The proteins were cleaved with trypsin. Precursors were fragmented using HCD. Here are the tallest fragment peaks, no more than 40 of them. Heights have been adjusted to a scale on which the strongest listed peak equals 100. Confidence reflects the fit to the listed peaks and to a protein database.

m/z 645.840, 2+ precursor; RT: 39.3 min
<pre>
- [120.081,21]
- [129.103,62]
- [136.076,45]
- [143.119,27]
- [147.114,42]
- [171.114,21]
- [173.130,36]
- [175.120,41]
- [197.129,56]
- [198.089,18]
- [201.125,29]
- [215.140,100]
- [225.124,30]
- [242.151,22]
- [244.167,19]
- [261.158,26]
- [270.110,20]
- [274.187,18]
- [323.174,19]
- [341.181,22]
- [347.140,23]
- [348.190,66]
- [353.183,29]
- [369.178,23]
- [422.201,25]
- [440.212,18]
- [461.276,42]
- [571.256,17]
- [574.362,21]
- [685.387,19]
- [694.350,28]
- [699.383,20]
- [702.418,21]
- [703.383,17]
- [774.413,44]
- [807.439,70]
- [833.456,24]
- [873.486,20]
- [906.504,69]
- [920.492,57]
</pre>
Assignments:
y1+ +K: 147.11
y2+ +N: 261.16
y3+ +S: 348.19
y4+ +L: 461.28
y5+ +L: 574.36
y6+ +Q: 702.42
y7+ +M: 833.46
y8+ +S: 920.49
y1-H2O+: 129.10
y6-NH3+: 685.39
b2-H2O+: 225.12
b3-H2O+: 353.18
b4-H2O+: 440.21
b5-H2O+: 571.26
a2+: 215.14
internal QSM: 347.14
Putative IDs:
1. ELQSMQLLSNK, 99%
Modifications: none | Calculated monoisotopic mass: 1289.6649 Da | Matched intensity: 45% | Backbone bonds with an ion: 8 of 10 | Observed mass: 1289.665 Da | Order not fixed by the main ion series: E1-Q3